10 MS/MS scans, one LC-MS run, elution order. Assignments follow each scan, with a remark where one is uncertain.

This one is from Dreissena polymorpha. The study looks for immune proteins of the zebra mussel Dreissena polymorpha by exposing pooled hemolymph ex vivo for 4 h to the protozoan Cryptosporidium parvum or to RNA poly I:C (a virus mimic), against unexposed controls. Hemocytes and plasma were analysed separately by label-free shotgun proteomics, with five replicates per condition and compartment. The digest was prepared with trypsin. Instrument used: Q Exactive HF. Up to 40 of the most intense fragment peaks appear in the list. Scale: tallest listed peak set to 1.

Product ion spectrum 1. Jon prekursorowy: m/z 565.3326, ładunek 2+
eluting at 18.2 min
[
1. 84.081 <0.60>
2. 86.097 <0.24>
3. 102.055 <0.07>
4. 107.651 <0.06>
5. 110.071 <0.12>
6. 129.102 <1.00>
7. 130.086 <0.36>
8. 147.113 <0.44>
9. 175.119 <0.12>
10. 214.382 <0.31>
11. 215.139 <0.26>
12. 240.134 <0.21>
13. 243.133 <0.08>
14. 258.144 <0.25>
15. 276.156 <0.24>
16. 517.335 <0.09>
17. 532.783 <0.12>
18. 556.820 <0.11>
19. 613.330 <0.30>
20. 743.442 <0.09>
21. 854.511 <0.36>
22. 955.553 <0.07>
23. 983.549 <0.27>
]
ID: EIVRDIKEK, probability 75%; none of these, probability 25%
Fragment annotation: 84.081 immonium K-NH3, 86.097 immonium L/I, 102.055 a1+, 129.102 y1-H2O+, 130.086 y1-NH3+, 147.113 y1+, 215.139 a2+, 243.133 b2+, 258.144 y2-H2O+, 276.156 y2+, 517.335 y4+, 556.820 precursor-NH3++, 613.330 b5+, 854.511 b7+, 955.553 a8+, 983.549 b8+

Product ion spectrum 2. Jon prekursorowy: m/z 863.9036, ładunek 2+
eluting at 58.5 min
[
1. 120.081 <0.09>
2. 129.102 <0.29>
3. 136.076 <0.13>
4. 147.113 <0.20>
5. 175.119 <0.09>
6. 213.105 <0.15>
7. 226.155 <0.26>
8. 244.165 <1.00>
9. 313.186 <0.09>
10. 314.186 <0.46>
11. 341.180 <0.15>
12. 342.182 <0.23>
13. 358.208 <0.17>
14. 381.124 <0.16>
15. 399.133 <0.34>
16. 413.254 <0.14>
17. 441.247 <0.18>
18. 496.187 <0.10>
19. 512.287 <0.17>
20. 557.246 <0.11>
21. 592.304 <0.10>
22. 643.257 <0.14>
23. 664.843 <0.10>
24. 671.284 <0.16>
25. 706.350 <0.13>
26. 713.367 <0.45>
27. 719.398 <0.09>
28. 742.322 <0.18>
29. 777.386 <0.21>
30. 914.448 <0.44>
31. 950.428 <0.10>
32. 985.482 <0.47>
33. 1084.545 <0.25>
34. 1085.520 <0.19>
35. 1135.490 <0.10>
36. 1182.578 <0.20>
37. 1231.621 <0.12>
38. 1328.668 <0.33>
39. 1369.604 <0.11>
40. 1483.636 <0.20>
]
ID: C(+39.99)ASPPFVAHANYANPK, probability 70%; none of these, probability 30%
Fragment annotation: 120.081 immonium F, 129.102 y1-H2O+, 136.076 immonium Y, 147.113 y1+, 226.155 y2-H2O+, 244.165 y2+, 341.180 y3-NH3+, 342.182 int(PPF), 358.208 y3+, 381.124 b4-H2O+, 399.133 b4+, 441.247 int(PPFV), 496.187 b5+, 512.287 int(PPFVA), 592.304 y5+, 643.257 b6+, 664.843 y12++, 706.350 y6+, 713.367 y13++, 742.322 b7+, 777.386 y7+, 914.448 y8+, 950.428 b9+, 985.482 y9+, 1084.545 y10+, 1135.490 b11+, 1231.621 y11+, 1328.668 y12+, 1369.604 b13+, 1483.636 b14+

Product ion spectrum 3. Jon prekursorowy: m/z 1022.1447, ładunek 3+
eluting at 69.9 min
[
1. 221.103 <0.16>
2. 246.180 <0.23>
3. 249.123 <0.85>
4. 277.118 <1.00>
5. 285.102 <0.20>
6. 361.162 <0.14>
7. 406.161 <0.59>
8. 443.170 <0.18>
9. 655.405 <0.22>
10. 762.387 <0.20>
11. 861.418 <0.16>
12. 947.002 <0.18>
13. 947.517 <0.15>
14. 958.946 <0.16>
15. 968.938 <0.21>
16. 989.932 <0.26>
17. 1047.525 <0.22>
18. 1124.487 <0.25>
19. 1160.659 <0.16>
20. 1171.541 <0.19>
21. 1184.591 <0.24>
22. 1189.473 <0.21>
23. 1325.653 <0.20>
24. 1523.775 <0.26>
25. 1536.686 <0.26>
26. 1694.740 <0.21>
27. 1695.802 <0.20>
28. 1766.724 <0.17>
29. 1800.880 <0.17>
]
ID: FEEFGLSTESHFEPEIHTDTNQLEVK isolated at M+1, probability 90%
Mods: none
Stretches of unproven order: F1-E2, F4-E13, P14-I16, T18-E24, V25-K26
Fragment annotation: 246.180 y2+, 249.123 a2+, 277.118 b2+, 406.161 b3+, 762.387 y13++, 1047.525 y9+, 1184.591 y10+, 1523.775 y13+

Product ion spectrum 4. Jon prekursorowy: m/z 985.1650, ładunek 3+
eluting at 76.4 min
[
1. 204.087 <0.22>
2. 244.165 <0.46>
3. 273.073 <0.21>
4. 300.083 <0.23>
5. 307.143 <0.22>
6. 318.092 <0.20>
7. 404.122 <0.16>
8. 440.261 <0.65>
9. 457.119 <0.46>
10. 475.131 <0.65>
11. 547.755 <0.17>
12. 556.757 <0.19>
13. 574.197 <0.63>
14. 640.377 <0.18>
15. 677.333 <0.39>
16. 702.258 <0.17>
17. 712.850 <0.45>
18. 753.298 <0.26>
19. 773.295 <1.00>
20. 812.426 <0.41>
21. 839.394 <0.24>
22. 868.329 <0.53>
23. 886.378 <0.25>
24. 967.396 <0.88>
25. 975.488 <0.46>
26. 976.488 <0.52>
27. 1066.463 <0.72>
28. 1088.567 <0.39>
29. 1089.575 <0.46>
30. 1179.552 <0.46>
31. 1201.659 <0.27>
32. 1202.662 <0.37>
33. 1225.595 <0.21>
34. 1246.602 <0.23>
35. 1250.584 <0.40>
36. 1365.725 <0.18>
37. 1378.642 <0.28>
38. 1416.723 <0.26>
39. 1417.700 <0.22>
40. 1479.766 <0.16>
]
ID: HRN(+0.98)SITEWSIQAIGISENTGAC(+57.02)IAVPK, probability 80%; none of these, probability 20%
Fragment annotation: 244.165 y2+, 547.755 b9-H2O++, 556.757 b9++, 677.333 b11++, 712.850 b12++, 839.394 b7+, 1225.595 b10+, 1246.602 y12+, 1416.723 y14+

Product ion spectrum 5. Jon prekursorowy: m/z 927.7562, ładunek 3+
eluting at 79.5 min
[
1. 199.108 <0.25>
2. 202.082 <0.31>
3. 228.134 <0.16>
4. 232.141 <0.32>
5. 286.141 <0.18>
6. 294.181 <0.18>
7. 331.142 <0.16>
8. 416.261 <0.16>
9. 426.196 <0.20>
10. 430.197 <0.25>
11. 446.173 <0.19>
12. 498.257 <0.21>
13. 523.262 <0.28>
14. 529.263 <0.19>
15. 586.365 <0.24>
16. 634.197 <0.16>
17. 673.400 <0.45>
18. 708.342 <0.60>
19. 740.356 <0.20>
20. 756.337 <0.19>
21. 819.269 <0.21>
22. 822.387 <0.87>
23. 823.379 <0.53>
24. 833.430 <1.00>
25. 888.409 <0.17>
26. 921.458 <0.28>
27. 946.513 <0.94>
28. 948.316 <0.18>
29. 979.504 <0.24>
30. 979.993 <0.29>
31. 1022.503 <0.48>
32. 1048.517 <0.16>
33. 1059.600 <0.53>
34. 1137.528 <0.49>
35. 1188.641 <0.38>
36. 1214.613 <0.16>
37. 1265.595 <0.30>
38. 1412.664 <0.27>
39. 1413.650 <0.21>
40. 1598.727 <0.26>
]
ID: DGIC(+57.02)VASAPC(+57.02)TC(+57.02)DNAEILC(+57.02)SGLQLR isolated at M+1, probability 90%
Mods: carbamidomethylation on C4, carbamidomethylation on C10, carbamidomethylation on C12 and carbamidomethylation on C19
Protein match: Uncharacterized protein (DPMN_041665, A0A9D4HWE7)
Position in protein: 27-51
Stretches of unproven order: D1-I3, V5-A15, G21-L22, Q23-R25
Fragment annotation: 286.141 b3+, 331.142 int(GIC(+57.02)), 416.261 y3+, 446.173 b4+, 586.365 y5+, 634.197 int(PC(+57.02)TC(+57.02)D), 673.400 y6+, 756.337 b8-H2O+, 833.430 y7+, 946.513 y8+, 1059.600 y9+, 1188.641 y10+

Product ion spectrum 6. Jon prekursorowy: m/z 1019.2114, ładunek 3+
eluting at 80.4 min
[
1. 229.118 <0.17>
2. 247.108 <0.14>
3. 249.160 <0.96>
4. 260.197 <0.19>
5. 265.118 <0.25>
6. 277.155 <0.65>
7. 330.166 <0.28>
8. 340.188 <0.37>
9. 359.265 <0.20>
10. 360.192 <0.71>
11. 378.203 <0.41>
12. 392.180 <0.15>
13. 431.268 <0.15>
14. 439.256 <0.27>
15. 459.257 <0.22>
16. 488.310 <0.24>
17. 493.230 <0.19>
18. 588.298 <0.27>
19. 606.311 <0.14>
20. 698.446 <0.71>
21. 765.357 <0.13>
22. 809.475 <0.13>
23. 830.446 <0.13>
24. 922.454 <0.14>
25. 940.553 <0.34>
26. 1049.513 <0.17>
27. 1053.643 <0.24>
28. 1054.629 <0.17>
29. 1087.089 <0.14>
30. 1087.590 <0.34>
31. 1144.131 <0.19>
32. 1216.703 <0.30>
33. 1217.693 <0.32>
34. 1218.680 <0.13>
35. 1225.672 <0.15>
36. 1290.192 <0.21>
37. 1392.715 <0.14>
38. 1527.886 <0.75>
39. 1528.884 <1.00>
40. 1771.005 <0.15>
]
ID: LYTVEYLGN(+0.98)MTGGKPTLYINQPIEVLK, probability 45%; none of these, probability 55%
Fragment annotation: 229.118 int(VE), 247.108 int(YT-H2O), 249.160 a2+, 260.197 y2+, 265.118 int(YT), 277.155 b2+, 330.166 int(TVE), 340.188 int(PIE), 359.265 y3+, 360.192 b3-H2O+, 378.203 b3+, 439.256 int(PIEV), 459.257 b4-H2O+, 488.310 y4+, 493.230 int(YTVE), 588.298 b5-H2O+, 606.311 b5+, 698.446 y6+, 809.475 y7-NH3+, 940.553 y8+, 1049.513 b19-H2O++, 1053.643 y9+, 1087.590 y20++, 1144.131 y21++, 1216.703 y10+, 1225.672 y22++, 1290.192 y23++, 1527.886 y13+, 1528.884 y13+ M+1

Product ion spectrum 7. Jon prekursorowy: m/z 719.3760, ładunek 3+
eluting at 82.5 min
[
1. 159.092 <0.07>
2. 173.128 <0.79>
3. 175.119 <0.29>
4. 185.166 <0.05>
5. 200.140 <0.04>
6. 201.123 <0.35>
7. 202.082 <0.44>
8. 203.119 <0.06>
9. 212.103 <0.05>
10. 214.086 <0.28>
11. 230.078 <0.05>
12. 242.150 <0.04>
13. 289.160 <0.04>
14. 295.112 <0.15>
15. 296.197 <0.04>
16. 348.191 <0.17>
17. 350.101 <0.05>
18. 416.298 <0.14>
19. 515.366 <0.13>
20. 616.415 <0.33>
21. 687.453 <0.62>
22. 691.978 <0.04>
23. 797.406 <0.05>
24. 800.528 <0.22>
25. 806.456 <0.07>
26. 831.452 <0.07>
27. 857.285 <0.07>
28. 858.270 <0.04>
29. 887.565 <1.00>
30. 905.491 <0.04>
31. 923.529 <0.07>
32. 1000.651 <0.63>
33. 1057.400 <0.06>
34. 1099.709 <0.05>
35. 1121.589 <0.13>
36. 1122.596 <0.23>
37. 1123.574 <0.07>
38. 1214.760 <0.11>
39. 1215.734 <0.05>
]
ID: SLFMSDMN(+0.98)DVKSIATVIKR, probability 75%; SLFMSDMNDVKSIATVIKR isolated at M+1, probability 10%
Deamidation and a 13C precursor both add about 1 Da.
Protein match: Uncharacterized protein (DPMN_154730, A0A9D4FLN7)
Position in protein: 410-428
Fragment annotation for the first candidate: 173.128 a2+, 175.119 y1+, 200.140 y3-NH3++, 201.123 b2+, 348.191 b3+, 416.298 y3+, 515.366 y4+, 616.415 y5+, 687.453 y6+, 800.528 y7+, 887.565 y8+

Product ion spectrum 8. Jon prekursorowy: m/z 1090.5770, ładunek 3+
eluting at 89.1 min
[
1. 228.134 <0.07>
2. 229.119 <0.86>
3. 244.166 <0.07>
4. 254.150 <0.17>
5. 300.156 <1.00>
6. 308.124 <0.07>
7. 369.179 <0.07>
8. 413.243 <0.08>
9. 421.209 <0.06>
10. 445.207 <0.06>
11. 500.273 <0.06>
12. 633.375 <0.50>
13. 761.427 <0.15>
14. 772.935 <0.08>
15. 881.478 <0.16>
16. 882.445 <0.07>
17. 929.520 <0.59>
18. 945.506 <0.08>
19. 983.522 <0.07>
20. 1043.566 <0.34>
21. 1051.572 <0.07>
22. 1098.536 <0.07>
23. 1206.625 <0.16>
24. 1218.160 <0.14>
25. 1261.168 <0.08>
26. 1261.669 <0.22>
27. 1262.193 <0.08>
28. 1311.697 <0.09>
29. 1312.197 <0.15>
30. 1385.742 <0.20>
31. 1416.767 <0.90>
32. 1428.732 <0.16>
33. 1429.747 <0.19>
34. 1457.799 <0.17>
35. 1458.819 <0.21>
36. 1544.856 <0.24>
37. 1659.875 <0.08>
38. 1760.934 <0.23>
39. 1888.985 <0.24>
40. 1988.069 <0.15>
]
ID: DIALSFTSGYLIVQ(+0.98)TDKPLYNPAQPVYVR, probability 80%; none of these, probability 20%
Fragment annotation: 229.119 b2+, 300.156 b3+, 308.124 int(SGY), 413.243 b4+, 421.209 int(SGYL), 500.273 b5+, 633.375 y5+, 761.427 y6+, 772.935 y13++, 929.520 y8+, 945.506 y16++, 1043.566 y9+, 1051.572 y18++, 1206.625 y10+, 1218.160 y21++, 1261.669 y22++, 1312.197 y23++, 1385.742 y24++, 1416.767 y12+, 1544.856 y13+, 1659.875 y14+, 1760.934 y15+

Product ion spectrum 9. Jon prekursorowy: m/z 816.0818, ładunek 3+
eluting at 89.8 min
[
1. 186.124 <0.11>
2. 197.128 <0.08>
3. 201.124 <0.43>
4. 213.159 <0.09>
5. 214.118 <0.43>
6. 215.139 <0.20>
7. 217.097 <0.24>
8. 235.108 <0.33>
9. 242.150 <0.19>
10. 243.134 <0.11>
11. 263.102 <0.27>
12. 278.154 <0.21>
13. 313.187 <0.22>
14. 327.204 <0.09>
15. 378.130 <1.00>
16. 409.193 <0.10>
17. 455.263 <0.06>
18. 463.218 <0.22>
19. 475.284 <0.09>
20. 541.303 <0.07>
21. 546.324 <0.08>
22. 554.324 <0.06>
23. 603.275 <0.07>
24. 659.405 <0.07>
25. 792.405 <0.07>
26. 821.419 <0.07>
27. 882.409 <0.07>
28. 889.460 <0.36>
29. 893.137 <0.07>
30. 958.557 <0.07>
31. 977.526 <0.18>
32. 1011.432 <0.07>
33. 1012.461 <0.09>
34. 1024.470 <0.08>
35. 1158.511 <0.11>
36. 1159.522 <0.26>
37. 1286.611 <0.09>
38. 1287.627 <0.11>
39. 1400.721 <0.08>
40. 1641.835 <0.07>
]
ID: FDDIVNVLQIKFEETTAAMMK isolated at M+3, probability 65%; FDDIVNVLQ(+0.98)IKFEETTAAMMK isolated at M+2, probability 20%; none of these, probability 15%
Deamidation and a 13C precursor both add about 1 Da.
Protein match: Uncharacterized protein (DPMN_184286, A0A9D4DIW3)
Position in protein: 149-169
Fragment annotation for the first candidate: 235.108 a2+, 263.102 b2+, 278.154 y2+, 313.187 int(VNV), 327.204 int(IVN), 378.130 b3+, 409.193 y3+, 455.263 int(NVLQ), 882.409 y8+, 1158.511 y10+, 1159.522 y10+ M+1, 1286.611 y11+

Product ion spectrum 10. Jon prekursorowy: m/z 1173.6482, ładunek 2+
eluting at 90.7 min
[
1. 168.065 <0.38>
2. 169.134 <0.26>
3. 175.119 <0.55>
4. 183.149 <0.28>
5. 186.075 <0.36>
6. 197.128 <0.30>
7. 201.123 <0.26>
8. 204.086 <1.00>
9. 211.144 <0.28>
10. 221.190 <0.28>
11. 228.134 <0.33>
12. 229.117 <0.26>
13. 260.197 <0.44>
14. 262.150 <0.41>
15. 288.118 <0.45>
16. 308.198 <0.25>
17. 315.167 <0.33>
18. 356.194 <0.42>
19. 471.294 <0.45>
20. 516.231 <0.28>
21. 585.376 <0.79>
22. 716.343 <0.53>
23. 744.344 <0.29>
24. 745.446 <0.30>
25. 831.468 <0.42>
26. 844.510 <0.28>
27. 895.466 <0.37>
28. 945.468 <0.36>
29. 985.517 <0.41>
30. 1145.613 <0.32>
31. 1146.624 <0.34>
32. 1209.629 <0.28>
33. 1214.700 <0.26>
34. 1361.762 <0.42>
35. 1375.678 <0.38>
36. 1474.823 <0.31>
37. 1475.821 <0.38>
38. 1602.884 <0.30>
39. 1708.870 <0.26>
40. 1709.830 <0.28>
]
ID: TGEIDLDKLFEQLVGSDLILK, probability 90%
Mods: none
Protein match: Platelet-derived growth factor (PDGF) family profile domain-containing protein (DPMN_116218, A0A9D4QTC7)
Position in protein: 242-262
Termini: one end was not made by the enzyme
Stretches of unproven order: T1-E3, I4-D5, L6-D7, K8-L9, E11-L13, G15-I19, L20-K21
Fragment annotation: 260.197 y2+, 288.118 b3+, 516.231 b5+, 716.343 a7+, 744.344 b7+, 745.446 y7+, 844.510 y8+, 985.517 b9+, 1214.700 y11+, 1361.762 y12+